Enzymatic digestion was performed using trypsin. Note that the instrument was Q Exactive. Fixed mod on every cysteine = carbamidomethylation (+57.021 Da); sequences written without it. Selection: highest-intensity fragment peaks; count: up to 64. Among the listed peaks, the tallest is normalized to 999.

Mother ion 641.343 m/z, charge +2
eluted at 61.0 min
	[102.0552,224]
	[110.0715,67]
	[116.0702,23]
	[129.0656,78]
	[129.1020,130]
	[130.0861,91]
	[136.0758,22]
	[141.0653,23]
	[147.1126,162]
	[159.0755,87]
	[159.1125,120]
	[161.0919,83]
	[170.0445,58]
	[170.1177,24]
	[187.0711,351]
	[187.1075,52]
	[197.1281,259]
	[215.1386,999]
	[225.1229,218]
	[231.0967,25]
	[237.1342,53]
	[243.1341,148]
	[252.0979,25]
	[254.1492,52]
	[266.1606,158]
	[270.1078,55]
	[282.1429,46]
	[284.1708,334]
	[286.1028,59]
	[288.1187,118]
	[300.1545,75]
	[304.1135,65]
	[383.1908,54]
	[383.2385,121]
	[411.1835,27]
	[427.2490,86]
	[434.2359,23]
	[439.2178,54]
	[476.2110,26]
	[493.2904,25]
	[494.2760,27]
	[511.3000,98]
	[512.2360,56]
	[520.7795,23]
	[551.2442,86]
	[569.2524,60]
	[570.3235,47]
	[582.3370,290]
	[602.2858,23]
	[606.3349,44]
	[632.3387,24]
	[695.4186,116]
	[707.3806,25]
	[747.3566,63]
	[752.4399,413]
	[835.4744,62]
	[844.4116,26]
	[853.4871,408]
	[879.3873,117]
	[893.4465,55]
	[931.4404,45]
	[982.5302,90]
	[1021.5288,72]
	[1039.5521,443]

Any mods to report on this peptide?
No, none.

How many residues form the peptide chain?
12 residues in total.

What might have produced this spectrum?
EIGETGLAQVHK - confident, 99%

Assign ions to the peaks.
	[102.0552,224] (a1)
	[110.0715,67] (imm H)
	[116.0702,23] (?)
	[129.0656,78] (?)
	[129.1020,130] (y1-18)
	[130.0861,91] (y1-17)
	[136.0758,22] (?)
	[141.0653,23] (int. TG-18)
	[147.1126,162] (y1)
	[159.0755,87] (int. TG)
	[159.1125,120] (?)
	[161.0919,83] (?)
	[170.0445,58] (?)
	[170.1177,24] (?)
	[187.0711,351] (int. GE)
	[187.1075,52] (?)
	[197.1281,259] (?)
	[215.1386,999] (a2)
	[225.1229,218] (b2-18)
	[231.0967,25] (int. ET)
	[237.1342,53] (int. VH)
	[243.1341,148] (b2)
	[252.0979,25] (?)
	[254.1492,52] (?)
	[266.1606,158] (y2-18)
	[270.1078,55] (int. GET-18)
	[282.1429,46] (b3-18)
	[284.1708,334] (y2)
	[286.1028,59] (?)
	[288.1187,118] (int. GET)
	[300.1545,75] (b3)
	[304.1135,65] (?)
	[383.1908,54] (?)
	[383.2385,121] (y3)
	[411.1835,27] (b4-18)
	[427.2490,86] (y8^2)
	[434.2359,23] (?)
	[439.2178,54] (?)
	[476.2110,26] (?)
	[493.2904,25] (y4-18)
	[494.2760,27] (y4-17)
	[511.3000,98] (y4)
	[512.2360,56] (b5-18)
	[520.7795,23] (?)
	[551.2442,86] (?)
	[569.2524,60] (b6-18)
	[570.3235,47] (?)
	[582.3370,290] (y5)
	[602.2858,23] (?)
	[606.3349,44] (?)
	[632.3387,24] (precursor-18^2)
	[695.4186,116] (y6)
	[707.3806,25] (?)
	[747.3566,63] (?)
	[752.4399,413] (y7)
	[835.4744,62] (y8-18)
	[844.4116,26] (?)
	[853.4871,408] (y8)
	[879.3873,117] (?)
	[893.4465,55] (?)
	[931.4404,45] (?)
	[982.5302,90] (y9)
	[1021.5288,72] (?)
	[1039.5521,443] (y10)
Apparently also in the isolation window: TSDVGGYYYEK, 2+, precursor 641.29. Ions: b3 304.1135, y3 439.2178, y4 602.2858, y7 879.3873